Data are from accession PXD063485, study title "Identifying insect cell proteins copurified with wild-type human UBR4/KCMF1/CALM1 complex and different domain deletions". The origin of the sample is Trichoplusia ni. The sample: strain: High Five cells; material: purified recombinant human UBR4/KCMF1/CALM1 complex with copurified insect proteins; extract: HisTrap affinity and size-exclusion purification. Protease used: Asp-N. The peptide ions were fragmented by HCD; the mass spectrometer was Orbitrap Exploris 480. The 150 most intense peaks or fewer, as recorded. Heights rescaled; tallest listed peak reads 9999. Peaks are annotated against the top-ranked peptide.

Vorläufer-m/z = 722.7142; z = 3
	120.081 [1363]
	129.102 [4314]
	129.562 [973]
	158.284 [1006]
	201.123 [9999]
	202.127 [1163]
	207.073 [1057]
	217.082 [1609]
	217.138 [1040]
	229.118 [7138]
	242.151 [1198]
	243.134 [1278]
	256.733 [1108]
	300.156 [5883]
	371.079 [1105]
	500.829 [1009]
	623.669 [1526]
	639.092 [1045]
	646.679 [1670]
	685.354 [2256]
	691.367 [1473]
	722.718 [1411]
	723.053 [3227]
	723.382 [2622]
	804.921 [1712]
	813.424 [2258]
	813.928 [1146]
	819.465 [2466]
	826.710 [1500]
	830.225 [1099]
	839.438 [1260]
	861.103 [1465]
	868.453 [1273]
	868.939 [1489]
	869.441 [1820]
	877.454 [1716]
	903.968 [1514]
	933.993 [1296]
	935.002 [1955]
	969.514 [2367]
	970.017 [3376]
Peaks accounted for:
201.123  a2
229.118  b2
300.156  b3
970.017  y17++ isotope
723.053  parent+++ isotope
723.382  parent+++ 2nd isotope
819.465  y7
969.514  y17++
813.424  y14++
869.441  y15-NH3++ isotope
877.454  y15++
646.679  y17+++
217.082  internal-SE
868.939  y15-NH3++
691.367  y6
722.718  parent+++
120.081  imm F
933.993  y16++
243.134  y2-H2O
868.453  y15-H2O++
242.151  internal-LQ
202.127  a2 isotope
813.928  y14++ isotope
Matches:
- DLALQKSFSEEVKKSQSEL: 90%
Elemental formula: C94H156N24O34
Calculated monoisotopic mass: 2165.1216 Da
Source protein: Pre-mRNA-splicing regulator female-lethal(2)D (LOC113505526, A0A7E5WU53)
Residues: 199-217
Organism: Trichoplusia ni
Stretches of unproven order: D1-L2, K6-V12, K14-L19